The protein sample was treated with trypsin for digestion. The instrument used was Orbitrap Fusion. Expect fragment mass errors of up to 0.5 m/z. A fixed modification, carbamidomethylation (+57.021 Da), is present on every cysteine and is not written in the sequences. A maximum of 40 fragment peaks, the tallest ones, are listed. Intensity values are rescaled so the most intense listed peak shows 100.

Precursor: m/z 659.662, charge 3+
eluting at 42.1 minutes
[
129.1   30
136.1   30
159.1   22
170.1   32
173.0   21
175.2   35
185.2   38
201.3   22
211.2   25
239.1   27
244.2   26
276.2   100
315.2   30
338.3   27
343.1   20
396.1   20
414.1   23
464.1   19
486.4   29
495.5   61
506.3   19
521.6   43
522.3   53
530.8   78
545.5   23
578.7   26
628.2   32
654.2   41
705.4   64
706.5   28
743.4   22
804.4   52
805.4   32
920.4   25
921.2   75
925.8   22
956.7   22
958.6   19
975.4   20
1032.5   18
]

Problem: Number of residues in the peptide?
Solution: The peptide has 16 residues.

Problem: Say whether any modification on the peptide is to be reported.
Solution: No reportable modification.

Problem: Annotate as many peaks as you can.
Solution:
- 175.2: y1 +R
- 276.2: y2 +T
- 705.4: y5 +WQD
- 804.4: y6 +V
- 920.4: y15^2
- 239.1: b2 +HT
- 495.5: b8^2
- 530.8: b9^2 +A
- 211.2: a2
- 486.4: b8-H2O^2 or y8-NH3^2
- 136.1: imm. Y
- 159.1: imm. W
- 706.5: y5+i
- 805.4: y6+i

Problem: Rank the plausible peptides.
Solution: HTGRPYYNAIVWQDTR
Est. probability: 99%

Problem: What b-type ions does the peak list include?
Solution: b2, b8 and b9.

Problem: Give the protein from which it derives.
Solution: Glycerol kinase (glpK, I7GG85), residues 107 to 122.